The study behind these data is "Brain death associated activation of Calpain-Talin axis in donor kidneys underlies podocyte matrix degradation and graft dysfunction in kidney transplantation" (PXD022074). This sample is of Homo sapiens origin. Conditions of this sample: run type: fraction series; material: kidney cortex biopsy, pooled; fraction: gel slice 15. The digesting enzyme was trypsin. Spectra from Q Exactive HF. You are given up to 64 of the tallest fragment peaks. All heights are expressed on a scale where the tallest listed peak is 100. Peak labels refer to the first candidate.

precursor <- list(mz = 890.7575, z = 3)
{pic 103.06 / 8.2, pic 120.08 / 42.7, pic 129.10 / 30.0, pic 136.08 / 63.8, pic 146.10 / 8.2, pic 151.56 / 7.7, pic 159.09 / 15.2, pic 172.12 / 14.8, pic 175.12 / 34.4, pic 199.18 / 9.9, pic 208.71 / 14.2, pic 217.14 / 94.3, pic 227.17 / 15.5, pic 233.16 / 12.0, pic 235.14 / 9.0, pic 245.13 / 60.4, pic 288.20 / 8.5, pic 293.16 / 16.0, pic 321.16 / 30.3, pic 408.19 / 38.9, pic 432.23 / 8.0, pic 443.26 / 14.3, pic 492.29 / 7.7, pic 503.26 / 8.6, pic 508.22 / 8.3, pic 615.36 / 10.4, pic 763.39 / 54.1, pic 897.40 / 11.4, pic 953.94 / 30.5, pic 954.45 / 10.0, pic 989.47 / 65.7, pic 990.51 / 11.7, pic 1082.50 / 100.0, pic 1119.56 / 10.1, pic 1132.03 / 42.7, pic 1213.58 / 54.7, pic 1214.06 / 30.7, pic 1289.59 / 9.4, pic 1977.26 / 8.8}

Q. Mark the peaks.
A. 175.12: y1 +R; 432.23: y3 +AW; 763.39: y6 +PYA; 990.51: y8 +LN; 1119.56: y9 +E; 897.40: y14^2+; 953.94: y15^2+ +L; 989.47: y16^2+ +A; 1082.50: y17^2+ +W; 1132.03: y18^2+ +V; 1213.58: y19^2+ +Y; 245.13: b2 +ML; 408.19: b3 +Y; 954.45: b15^2+; 217.14: a2; 136.08: imm Y; 159.09: imm W

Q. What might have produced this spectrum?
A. MLYVWALC(cam)RDQDELNPYAAWR
Match probability: 99%
Runners-up: none in contention

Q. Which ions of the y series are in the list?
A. y1, y3, y6, y8, y9, y14, y15, y16, y17, y18 and y19.

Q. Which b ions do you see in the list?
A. b2, b3 and b15.

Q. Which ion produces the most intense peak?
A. Assignment for m/z 1082.50: y17^2+, i.e. the last 17 residues (WALCRDQDELNPYAAWR), charge 2+.

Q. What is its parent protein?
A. Mitochondrial import inner membrane translocase subunit TIM44 (TIMM44, O43615), residues 419 to 439.